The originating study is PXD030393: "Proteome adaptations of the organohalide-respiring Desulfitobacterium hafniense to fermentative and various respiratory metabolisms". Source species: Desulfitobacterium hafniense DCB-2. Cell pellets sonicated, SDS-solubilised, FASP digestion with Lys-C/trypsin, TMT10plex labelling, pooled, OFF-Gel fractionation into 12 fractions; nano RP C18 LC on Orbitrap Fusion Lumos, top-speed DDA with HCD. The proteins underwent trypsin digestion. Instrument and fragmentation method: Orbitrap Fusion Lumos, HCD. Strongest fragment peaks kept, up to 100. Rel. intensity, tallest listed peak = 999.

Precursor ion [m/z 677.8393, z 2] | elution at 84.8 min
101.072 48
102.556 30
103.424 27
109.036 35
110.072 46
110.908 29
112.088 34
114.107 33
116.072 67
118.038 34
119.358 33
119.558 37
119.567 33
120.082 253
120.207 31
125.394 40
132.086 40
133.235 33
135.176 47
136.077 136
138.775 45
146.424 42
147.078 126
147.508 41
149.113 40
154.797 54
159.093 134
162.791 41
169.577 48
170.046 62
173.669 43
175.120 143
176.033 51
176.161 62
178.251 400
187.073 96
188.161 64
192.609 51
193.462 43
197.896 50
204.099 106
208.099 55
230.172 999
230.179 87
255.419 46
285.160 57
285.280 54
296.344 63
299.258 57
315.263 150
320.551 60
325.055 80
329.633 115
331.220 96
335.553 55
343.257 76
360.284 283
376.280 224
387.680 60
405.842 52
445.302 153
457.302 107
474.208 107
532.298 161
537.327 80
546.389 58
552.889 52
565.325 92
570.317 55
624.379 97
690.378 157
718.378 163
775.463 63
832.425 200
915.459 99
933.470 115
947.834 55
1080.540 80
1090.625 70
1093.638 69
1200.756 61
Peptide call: [+229.1629]-TNSWNTFAGQ [99%]
Modifications: a TMT 6/10/11-plex tag on the N-terminus
Precursor error: +9.2 ppm
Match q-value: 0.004
Source protein: Basic membrane lipoprotein (Dhaf_2259, B8FSS9)
Residues: 302-311
Neutral mass: 1353.664 Da
Annotation:
- immonium Q, 101.072
- immonium F, 120.082
- y1, 147.078
- immonium W, 159.093
- y2-NH3, 187.073
- y2, 204.099
- tag ion, 230.172
- b1, 331.220
- b3, 532.298
- a4, 690.378
- b4, 718.378
- b5, 832.425
- b6-H2O, 915.459
- b6, 933.470
- b7, 1080.540